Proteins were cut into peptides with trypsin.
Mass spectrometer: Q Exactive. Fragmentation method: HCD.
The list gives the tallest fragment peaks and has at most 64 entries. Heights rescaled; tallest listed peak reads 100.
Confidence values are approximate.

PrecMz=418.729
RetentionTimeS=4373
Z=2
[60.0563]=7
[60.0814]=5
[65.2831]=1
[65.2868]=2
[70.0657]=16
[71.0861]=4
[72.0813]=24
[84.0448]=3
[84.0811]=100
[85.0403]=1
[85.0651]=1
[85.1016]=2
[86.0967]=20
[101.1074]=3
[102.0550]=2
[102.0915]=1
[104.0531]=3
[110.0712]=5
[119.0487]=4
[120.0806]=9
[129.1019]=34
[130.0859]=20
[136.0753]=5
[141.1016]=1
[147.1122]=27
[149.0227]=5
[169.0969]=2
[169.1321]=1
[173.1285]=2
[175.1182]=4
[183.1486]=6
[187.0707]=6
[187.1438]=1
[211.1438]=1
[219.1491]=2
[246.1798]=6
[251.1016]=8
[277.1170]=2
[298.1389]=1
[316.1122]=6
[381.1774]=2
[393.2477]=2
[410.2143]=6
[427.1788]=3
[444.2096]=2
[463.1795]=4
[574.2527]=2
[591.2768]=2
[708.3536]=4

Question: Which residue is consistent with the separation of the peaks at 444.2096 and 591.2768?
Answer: Measured gap 147.0672 versus residue mass 147.0684: a match to phenylalanine (F).

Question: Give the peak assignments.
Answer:
- 84.08: immonium K-17
- 129.10: y1-18
- 147.11: y1
- 72.08: immonium V
- 130.09: y1-17
- 120.08: immonium F
- 316.11: internal-GEE
- 410.21: p-17^2
- 246.18: y2
- 708.35: y6
- 463.18: internal-GEEF
- 101.11: a1
- 427.18: b4-17
- 84.04: immonium E-18
- 102.06: immonium E
- 574.25: b5-17
- 591.28: b5
- 444.21: b4
- 393.25: y3
- 169.10: b2-17
- 298.14: b3-17

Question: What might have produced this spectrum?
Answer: KGEEFVK
Chance of being right: 0.98

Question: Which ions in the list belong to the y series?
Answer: y1, y2, y3 and y6.

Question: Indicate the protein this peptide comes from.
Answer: Malate dehydrogenase, mitochondrial (MDH2, P00346), residues 329 to 335 (shared; other genes: 8).